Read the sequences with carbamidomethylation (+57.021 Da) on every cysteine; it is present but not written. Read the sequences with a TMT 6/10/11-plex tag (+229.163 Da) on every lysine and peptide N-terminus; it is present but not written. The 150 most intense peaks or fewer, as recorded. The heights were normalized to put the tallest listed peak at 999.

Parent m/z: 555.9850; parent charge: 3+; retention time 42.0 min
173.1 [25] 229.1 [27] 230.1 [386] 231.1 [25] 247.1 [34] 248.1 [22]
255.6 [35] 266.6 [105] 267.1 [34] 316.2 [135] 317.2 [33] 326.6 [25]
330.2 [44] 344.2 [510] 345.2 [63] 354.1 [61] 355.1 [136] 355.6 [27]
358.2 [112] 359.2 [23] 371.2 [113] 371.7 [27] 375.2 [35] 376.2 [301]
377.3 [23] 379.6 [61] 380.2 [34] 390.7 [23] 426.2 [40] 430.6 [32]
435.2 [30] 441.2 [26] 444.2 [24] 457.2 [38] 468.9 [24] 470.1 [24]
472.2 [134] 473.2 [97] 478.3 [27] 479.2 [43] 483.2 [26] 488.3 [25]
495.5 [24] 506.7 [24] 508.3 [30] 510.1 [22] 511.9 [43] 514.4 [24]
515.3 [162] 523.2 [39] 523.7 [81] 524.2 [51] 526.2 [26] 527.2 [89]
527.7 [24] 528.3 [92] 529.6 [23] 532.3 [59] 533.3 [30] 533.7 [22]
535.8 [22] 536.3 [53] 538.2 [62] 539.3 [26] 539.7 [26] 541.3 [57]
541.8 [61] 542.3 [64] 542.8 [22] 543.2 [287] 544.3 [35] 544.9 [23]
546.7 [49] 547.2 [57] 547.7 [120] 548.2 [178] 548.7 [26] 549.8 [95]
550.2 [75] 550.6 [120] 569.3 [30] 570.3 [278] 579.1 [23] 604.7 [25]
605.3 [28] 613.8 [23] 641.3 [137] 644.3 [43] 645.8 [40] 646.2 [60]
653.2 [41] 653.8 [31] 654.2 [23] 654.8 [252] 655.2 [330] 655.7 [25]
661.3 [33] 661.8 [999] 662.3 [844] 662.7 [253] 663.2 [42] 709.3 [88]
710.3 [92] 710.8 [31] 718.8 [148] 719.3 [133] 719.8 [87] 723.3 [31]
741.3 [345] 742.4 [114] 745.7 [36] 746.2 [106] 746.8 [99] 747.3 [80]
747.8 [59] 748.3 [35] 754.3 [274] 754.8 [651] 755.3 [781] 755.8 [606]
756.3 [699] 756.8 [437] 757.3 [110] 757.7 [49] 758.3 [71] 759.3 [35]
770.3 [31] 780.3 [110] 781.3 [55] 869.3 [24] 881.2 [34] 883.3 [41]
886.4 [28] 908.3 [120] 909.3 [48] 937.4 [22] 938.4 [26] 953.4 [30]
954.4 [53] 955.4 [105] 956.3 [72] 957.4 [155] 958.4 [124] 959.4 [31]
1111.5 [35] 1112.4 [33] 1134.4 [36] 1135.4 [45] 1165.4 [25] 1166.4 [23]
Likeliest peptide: NPNPGAQPERK (99%)
Molecular formula: C66[13C]8H122N20[15N]2O21
Monoisotopic mass: 1664.9364 Da
Intensity explained: 21%
Bonds covered: 9 of 10
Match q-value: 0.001
Protein: Alpha-2-antiplasmin (SERPINF2, P28800)
Stretches of unproven order: P4-G5
Peak annotations:
| m/z | ion |
|---|---|
| 376.2 | y1 +K |
| 532.3 | y2 +R |
| 266.6 | y2^2+ |
| 661.3 | y3 +E |
| 957.4 | y6 +AQP |
| 1111.5 | y8 +PG |
| 661.8 | y10^2+ +PN |
| 344.2 | b1 +N |
| 441.2 | b2 +P |
| 709.3 | b5 +NPG |
| 355.1 | b5^2+ |
| 780.3 | b6 +A |
| 908.3 | b7 +Q |
| 358.2 | y1-H2O |
| 515.3 | y2-NH3 |
| 316.2 | a1 |
| 527.2 | a3 |
| 377.3 | y1 M+1 |
| 781.3 | b6 M+1 |
| 909.3 | b7 M+1 |

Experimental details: Species in the dataset: Homo sapiens and Bos taurus. Conditions of this sample: strain: MM.1S; material: cells. The protease here was trypsin. Instrument and fragmentation method: Orbitrap Fusion Lumos, CID. Fragment masses are of low resolution, good to about 0.5 m/z.